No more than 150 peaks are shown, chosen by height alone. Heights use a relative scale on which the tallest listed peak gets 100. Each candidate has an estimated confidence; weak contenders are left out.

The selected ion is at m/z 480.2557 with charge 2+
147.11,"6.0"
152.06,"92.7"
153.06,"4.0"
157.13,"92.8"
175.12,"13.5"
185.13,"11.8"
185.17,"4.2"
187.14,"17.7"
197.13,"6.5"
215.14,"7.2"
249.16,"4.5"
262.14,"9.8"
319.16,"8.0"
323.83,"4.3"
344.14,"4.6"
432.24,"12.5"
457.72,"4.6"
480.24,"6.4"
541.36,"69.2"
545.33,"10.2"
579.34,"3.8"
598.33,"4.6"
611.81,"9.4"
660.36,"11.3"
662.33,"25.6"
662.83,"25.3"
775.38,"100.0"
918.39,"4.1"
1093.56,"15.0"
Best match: AIDDILGDK (prob. 0.99)
Modified residues: none
Elemental formula: C41H70N10O16
Calculated mass: 958.4971 Da
Intensity explained: 45%
Bonds covered: 7 of 8
Organism: Caenorhabditis elegans
Precursor neutral mass: 958.497 Da
Order not shown by the fragments: A1-I2
Peak identities: y1+ at 147.11, y2+ at 262.14, y3+ at 319.16, y4+ at 432.24, y5+ at 545.33, y6+ at 660.36, y7+ at 775.38, b2+ at 185.13, a2+ at 157.13, internal IDD at 344.14

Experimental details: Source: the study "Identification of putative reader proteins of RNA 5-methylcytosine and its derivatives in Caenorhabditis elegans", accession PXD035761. Sample species: Caenorhabditis elegans. The protein sample was treated with trypsin for digestion. Source instrument: Q Exactive. These are deconvoluted peaks, so an ion of higher charge, the precursor included, can appear at its 1+ m/z.